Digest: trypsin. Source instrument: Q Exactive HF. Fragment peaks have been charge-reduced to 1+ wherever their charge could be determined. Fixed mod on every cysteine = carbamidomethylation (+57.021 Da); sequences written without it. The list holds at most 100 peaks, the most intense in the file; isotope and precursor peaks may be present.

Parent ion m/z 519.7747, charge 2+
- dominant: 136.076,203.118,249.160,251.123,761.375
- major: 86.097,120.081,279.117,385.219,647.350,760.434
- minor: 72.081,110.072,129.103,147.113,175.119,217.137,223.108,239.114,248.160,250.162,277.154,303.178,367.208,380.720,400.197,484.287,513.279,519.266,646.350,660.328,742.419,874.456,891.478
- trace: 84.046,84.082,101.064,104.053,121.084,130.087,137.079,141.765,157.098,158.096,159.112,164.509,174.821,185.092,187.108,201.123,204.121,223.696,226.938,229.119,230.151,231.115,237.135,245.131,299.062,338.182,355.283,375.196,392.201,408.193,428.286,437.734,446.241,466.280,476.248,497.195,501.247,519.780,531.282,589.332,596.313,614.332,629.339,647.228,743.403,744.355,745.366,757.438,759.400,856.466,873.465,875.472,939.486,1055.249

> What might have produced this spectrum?
FMIYVHTK [almost certain]

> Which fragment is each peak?
147.113  y1
248.160  y2
385.219  y3
484.287  y4
647.350  y5
760.434  y6
380.720  y6^2
891.478  y7
446.241  y7^2
279.117  b2
392.201  b3
129.103  y1-H2O
130.087  y1-NH3
230.151  y2-H2O
367.208  y3-H2O
466.280  y4-H2O
629.339  y5-H2O
742.419  y6-H2O
743.403  y6-NH3
873.465  y7-H2O
874.456  y7-NH3
251.123  a2
217.137  internal-MI-CO
237.135  internal-VH
239.114  internal-HT
245.131  internal-MI
249.160  internal-IY-CO
277.154  internal-IY
338.182  internal-VHT
400.197  internal-YVH
408.193  internal-MIY
501.247  internal-YVHT
513.279  internal-IYVH
72.081  immonium V
84.082  immonium K-NH3
86.097  immonium L/I
104.053  immonium M
110.072  immonium H
120.081  immonium F
136.076  immonium Y
121.084  immonium F M+1
137.079  immonium Y M+1
250.162  internal-IY-CO M+1